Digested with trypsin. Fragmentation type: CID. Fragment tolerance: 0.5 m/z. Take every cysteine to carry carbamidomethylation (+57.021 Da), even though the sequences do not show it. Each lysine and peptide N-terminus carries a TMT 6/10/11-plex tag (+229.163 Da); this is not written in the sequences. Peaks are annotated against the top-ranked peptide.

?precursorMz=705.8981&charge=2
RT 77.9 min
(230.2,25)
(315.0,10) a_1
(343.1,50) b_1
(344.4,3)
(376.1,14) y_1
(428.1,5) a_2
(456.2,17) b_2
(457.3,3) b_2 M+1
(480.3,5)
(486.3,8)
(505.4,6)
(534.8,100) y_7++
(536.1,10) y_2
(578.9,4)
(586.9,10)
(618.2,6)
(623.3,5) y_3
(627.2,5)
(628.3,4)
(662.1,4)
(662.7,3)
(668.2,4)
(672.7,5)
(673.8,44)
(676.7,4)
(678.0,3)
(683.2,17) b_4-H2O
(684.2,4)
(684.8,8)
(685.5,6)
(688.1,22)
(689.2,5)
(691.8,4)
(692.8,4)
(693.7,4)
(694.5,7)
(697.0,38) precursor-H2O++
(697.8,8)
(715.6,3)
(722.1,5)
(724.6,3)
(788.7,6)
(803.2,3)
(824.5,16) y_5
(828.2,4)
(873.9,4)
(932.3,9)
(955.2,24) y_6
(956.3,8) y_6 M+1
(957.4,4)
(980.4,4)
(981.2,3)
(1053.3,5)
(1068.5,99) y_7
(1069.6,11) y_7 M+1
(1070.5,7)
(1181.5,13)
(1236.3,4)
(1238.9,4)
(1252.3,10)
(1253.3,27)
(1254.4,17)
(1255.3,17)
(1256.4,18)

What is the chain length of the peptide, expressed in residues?
8 residues long.

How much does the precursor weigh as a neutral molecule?
1409.782 Da, from (m/z − 1.00728) × 2.

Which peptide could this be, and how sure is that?
LLMNSSCK (probable, 90%)

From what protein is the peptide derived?
TNFAIP3-interacting protein 1 (Tnip1, Q9WUU8, Mus musculus), residues 263 to 270.

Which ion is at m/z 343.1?
The signal at m/z 343.1 corresponds to b_1, namely the first residue (L), charge 1+.

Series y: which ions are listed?
y1, y2, y3, y5, y6 and y7.